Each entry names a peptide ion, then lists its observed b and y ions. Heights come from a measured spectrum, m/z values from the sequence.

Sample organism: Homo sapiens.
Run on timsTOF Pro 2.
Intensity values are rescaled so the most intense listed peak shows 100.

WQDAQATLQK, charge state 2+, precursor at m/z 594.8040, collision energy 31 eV
315.145	10	b2
388.255	17	y3
430.172	10	b3
489.303	23	y4
501.209	6	b4
560.340	22	y5
629.268	9	b5
688.399	8	y6
700.305	3	b6
759.436	30	y7
801.353	3	b7
874.463	100	y8
914.437	6	b8
1002.521	28	y9
1042.495	6	b9

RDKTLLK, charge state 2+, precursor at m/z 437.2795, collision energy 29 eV
260.197	23	y2
373.281	24	y3
400.230	37	b3
474.329	24	y4
501.278	56	b4
614.362	100	b5
717.451	7	y6
727.446	43	b6

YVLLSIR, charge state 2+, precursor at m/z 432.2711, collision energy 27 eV
263.139	15	b2
288.203	15	y2
375.235	22	y3
376.223	8	b3
488.319	35	y4
601.403	100	y5
700.472	35	y6

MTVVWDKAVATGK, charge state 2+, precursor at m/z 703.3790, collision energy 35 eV
204.134	9	y2
233.095	19	b2
305.182	58	y3
332.164	44	b3
376.219	82	y4
431.232	26	b4
475.287	46	y5
546.325	47	y6
617.312	19	b5
674.420	20	y7
732.339	17	b6
789.446	80	y8
860.433	10	b7
931.471	19	b8
975.526	100	y9
1030.539	27	b9
1074.594	31	y10
1101.576	23	b10
1173.663	23	y11
1202.624	13	b11
1274.710	4	y12